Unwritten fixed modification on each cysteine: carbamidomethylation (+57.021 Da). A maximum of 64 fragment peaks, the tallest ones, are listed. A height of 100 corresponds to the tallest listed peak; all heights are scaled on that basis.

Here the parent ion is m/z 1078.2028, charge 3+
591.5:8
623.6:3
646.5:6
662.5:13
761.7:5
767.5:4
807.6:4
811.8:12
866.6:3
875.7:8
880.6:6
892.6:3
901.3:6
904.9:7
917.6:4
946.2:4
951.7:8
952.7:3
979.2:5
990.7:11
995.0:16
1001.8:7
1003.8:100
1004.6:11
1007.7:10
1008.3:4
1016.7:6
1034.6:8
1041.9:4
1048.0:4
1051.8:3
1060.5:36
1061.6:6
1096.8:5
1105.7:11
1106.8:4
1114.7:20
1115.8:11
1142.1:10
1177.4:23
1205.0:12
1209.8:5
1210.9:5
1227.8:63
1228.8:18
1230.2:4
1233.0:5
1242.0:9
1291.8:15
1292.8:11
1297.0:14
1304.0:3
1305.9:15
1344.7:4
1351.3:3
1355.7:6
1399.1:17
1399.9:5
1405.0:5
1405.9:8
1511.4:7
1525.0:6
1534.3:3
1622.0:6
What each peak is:
m/z 591.5: y(5)
m/z 623.6: b(6)
m/z 646.5: y(12)^2
m/z 662.5: y(6)
m/z 761.7: y(7)
m/z 811.8: y(15)^2
m/z 875.7: y(8)
m/z 880.6: b(8)
m/z 951.7: b(9)
m/z 952.7: b(9) iso1
m/z 990.7: y(9)
m/z 1003.8: y(19)^2
m/z 1007.7: y(28)^3
m/z 1060.5: y(20)^2
m/z 1096.8: b(10)-18
m/z 1105.7: y(10)
m/z 1106.8: y(10) iso1
m/z 1114.7: b(10)
m/z 1115.8: b(10) iso1
m/z 1177.4: y(22)^2
m/z 1209.8: b(11)-18
m/z 1227.8: b(11)
m/z 1228.8: b(11) iso1
m/z 1242.0: y(23)^2
m/z 1291.8: y(12)
m/z 1292.8: y(12) iso1
m/z 1305.9: y(24)^2
m/z 1399.1: y(26)^2
m/z 1405.0: y(13)
m/z 1525.0: b(29)^2
m/z 1622.0: y(15)
Candidates:
  IVSHSVQEAYLPTGEGCLSVDDNVAGLVHR[Label:13C(6)15N(4)] - firm
Modified residues: a heavy SILAC label on R30 | Elemental formula: C132[13C]6H220N36[15N]4O47S | Calculated monoisotopic mass: 3231.5858 Da | Cleavages seen: 18 of 29 | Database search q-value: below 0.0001 | Measured neutral mass: 3231.587 Da

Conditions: Derived from Staphylococcus aureus subsp. aureus str. Newman. Digestion: trypsin. Fragmentation method: CID. The fragment scans are low resolution (about ±0.5 m/z).